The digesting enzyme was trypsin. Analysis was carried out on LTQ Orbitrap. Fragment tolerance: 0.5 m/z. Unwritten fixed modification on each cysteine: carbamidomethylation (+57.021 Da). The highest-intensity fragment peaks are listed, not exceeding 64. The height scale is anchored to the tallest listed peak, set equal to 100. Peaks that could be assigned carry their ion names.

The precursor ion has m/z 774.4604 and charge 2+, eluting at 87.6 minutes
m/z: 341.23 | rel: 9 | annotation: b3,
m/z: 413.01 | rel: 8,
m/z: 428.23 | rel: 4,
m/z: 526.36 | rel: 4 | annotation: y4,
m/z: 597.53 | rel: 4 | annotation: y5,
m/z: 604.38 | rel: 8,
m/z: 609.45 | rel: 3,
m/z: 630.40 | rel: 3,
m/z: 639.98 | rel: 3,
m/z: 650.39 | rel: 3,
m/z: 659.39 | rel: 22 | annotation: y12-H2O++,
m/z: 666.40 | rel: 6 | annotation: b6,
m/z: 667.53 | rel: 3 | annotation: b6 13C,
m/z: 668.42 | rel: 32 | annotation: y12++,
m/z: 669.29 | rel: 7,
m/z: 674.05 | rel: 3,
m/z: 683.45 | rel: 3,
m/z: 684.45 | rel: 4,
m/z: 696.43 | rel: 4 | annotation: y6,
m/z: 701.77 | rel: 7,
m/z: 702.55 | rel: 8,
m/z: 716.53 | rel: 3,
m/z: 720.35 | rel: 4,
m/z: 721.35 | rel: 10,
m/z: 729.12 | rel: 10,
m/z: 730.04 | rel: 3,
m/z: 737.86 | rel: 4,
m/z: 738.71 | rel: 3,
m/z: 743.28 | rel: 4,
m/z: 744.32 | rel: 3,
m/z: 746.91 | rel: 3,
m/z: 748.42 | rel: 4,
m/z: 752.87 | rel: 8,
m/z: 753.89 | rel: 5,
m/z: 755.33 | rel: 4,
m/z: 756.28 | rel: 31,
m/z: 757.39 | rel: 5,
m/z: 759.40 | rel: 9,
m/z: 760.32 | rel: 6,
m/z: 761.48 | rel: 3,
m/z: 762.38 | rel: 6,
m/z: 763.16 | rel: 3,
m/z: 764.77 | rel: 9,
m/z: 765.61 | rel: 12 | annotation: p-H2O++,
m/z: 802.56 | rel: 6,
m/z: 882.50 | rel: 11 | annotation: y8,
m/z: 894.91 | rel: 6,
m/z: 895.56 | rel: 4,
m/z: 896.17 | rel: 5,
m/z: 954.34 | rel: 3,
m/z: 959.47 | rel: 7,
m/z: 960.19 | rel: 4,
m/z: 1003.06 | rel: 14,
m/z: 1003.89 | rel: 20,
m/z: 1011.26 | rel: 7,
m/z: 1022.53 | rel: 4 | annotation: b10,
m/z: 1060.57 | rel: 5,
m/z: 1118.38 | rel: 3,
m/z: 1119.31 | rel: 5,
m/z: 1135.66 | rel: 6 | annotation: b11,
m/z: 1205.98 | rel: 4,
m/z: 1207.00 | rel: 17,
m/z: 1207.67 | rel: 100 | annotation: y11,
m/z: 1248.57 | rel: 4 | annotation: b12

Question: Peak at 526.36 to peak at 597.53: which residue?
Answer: The peaks are 71.17 apart, matching alanine (A) with residue mass 71.04.

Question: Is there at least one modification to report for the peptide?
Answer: Yes, the following: a heavy SILAC label on K14.

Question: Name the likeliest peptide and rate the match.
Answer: VLQPVEGEVAILFK[+6.0201]
Confidence: near certain

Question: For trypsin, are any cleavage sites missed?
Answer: There are none.

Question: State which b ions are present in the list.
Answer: b3, b6, b10, b11 and b12.